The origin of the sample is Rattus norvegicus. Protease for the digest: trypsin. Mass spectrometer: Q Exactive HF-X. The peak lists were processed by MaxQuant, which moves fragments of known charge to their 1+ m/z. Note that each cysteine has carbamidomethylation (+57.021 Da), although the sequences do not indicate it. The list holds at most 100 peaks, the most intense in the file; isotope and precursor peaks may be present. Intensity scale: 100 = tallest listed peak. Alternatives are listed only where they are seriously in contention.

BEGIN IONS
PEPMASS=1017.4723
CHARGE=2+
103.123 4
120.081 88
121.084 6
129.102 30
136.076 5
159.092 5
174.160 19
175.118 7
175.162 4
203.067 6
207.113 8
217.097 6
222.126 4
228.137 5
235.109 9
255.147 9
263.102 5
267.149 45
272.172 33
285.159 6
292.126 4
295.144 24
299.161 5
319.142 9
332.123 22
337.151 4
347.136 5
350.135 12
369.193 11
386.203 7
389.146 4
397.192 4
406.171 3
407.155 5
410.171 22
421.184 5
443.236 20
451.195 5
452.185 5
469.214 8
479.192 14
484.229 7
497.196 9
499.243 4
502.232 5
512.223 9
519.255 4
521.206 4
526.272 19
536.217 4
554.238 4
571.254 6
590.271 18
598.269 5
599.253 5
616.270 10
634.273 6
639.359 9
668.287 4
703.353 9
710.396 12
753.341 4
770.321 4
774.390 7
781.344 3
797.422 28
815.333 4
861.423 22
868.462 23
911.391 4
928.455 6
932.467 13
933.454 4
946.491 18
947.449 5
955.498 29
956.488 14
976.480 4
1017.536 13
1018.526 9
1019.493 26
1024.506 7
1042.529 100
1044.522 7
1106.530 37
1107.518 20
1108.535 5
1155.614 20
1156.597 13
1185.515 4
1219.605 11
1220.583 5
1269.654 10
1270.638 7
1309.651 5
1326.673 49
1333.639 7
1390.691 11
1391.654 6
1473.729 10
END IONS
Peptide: FFDSFGNLSSASAIM[Oxidation]GNPR
Conf.: confident
PTMs: oxidation on M15; Theoretical neutral mass: 2032.9313 Da; Precursor error: -0.6 ppm; Bonds covered: 16 of 18; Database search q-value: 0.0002; Observed mass: 2032.930 Da
Ions assigned: 120.081 (imm F) | 121.084 (imm F iso1) | 175.118 (y1) | 255.147 (y2-NH3) | 267.149 (a2) | 272.172 (y2) | 292.126 (int. SFG) | 295.144 (b2) | 319.142 (int. FGN) | 332.123 (int. FDS-H2O) | 350.135 (int. FDS) | 369.193 (y3-NH3) | 406.171 (int. SFGN) | 407.155 (int. DSFG) | 410.171 (b3) | 443.236 (y4) | 479.192 (b4-H2O) | 497.196 (b4) | 526.272 (y5-CH4SO) | 590.271 (y5) | 639.359 (y6-CH4SO) | 703.353 (y6) | 710.396 (y7-CH4SO) | 774.390 (y7) | 797.422 (y8-CH4SO) | 815.333 (b7) | 861.423 (y8) | 868.462 (y9-CH4SO) | 911.391 (b8-NH3) | 932.467 (y9) | 955.498 (y10-CH4SO) | 1019.493 (y10) | 1042.529 (y11-CH4SO) | 1106.530 (y11) | 1155.614 (y12-CH4SO) | 1219.605 (y12) | 1269.654 (y13-CH4SO) | 1326.673 (y14-CH4SO) | 1333.639 (y13) | 1390.691 (y14)